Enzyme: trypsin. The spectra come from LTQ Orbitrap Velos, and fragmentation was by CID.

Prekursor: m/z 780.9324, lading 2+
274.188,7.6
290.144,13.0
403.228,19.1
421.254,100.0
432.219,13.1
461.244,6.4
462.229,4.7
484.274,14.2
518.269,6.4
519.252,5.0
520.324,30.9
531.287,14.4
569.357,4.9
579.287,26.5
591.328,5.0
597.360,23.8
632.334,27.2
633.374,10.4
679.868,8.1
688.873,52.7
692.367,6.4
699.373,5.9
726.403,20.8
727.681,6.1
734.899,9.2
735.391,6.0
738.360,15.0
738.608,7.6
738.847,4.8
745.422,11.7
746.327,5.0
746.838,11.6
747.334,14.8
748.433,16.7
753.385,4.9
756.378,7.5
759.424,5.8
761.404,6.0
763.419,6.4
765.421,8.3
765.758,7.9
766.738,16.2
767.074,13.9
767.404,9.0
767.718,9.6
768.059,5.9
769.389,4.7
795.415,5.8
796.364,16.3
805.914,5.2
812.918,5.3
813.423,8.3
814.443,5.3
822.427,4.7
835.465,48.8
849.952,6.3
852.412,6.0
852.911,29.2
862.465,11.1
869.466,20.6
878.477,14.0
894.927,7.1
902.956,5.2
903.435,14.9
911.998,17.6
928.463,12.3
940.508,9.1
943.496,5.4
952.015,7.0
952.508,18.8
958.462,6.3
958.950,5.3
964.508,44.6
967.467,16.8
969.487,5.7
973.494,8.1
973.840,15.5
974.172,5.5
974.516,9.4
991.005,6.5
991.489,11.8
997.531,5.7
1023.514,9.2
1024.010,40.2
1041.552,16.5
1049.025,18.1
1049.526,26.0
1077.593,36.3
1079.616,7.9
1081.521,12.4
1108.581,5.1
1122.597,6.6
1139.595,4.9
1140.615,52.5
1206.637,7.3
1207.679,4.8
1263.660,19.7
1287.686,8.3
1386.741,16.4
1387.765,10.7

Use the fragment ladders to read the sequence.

Precursor m/z 780.9324 at 2+ works out to 1559.850 Da neutral mass.

For the y series, read from the C-terminus and start from water plus a proton (19.018):
y2 274.188: +255.170 = a gap, perhaps R + V
y3 421.254: +147.066 = F
y4 520.324: +99.070 = V
y6 748.433: +228.109 = a gap, perhaps D + L/I, or E + V, or M + P
y7 835.465: +87.032 = S
y8 964.508: +129.043 = possibly E
y9 1077.593: +113.085 = L/I
y10 1206.637: +129.044 = E
y11 1263.660: +57.023 = G
Gap between the last y ion and the whole peptide (MH+): 297.20 = residues not identified by this step

b ladder, starting at 1.007 for a proton, read from the N-terminus:
b ion 484.274: +483.267 = residues not identified by this step
b ion 597.360: +113.086 = L/I
b ion 726.403: +129.043 = possibly E
b ion 813.423: +87.020 = S
b ion 928.463: +115.040 = D
b ion 1041.552: +113.089 = L/I
b ion 1140.615: +99.063 = V
b ion 1287.686: +147.071 = F
b ion 1386.741: +99.055 = V
Interval from the last b ion to the full peptide (MH+ less H2O): 156.11 = R

Result: {297.20}GEL{129.043}SDLVFVR, incomplete where a mass is shown. L stands for leucine or isoleucine, which have the same mass.

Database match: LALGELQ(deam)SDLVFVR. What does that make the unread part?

Gap 297.20 -> LAL (297.205)
Gap 129.043 -> Q(deam) (129.043)
Its calculated mass is 1559.856 Da, and the precursor gives 1559.850.

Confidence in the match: 0.99
Ions assigned: [(274.188, "y2"), (421.254, "y3"), (520.324, "y4"), (748.433, "y6"), (835.465, "y7"), (964.508, "y8"), (1077.593, "y9"), (1206.637, "y10"), (1263.660, "y11"), (632.334, "y11 2+"), (688.873, "y12 2+"), (484.274, "b5"), (597.360, "b6"), (726.403, "b7"), (813.423, "b8"), (928.463, "b9"), (1041.552, "b10"), (1140.615, "b11"), (1287.686, "b12"), (1386.741, "b13"), (679.868, "y12-H2O 2+"), (795.415, "b8-H2O"), (1122.597, "b11-H2O")]